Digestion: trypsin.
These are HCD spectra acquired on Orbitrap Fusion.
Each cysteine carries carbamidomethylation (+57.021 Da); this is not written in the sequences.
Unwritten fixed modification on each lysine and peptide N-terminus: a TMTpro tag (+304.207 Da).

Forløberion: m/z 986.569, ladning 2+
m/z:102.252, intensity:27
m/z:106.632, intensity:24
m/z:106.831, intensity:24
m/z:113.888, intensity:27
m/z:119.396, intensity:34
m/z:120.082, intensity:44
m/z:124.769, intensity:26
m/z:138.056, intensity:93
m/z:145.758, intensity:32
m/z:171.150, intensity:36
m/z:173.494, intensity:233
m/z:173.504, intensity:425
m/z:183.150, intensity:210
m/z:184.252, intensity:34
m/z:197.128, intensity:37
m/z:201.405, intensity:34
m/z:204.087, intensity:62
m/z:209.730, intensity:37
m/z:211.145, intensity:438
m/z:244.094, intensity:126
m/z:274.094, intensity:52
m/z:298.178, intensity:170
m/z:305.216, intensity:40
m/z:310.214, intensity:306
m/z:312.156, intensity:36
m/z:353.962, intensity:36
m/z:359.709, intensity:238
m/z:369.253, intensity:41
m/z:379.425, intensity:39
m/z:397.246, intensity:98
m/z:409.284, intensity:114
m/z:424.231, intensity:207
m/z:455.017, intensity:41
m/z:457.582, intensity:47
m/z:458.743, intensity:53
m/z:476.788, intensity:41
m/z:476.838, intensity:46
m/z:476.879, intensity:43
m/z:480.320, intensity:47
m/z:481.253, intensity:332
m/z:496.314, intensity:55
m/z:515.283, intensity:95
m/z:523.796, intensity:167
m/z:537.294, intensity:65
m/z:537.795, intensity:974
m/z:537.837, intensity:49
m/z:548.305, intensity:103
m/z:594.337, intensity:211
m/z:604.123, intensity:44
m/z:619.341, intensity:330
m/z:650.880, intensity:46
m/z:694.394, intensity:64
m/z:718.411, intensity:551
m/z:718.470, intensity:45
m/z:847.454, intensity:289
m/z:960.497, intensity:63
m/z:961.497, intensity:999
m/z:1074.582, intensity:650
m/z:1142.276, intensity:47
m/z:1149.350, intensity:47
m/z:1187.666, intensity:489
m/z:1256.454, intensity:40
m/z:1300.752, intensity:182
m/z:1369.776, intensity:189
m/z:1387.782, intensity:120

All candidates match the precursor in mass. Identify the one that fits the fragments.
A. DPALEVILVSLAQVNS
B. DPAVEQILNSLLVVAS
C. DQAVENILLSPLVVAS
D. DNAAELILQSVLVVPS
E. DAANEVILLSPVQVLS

Answer: C

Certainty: 99%
Interpreted peaks: 961.497 [b6], 1074.582 [b7], 718.411 [b4], 1187.666 [b8], 619.341 [b3], 310.214 [internal-PLV], 847.454 [b5], 1369.776 [b10-18], 1300.752 [b9], 298.178 [internal-LSP], 1387.782 [b10], 409.284 [internal-PLVV], 548.305 [b2], 397.246 [internal-SPLV], 480.320 [internal-PLVVA], 305.216 [whole tag]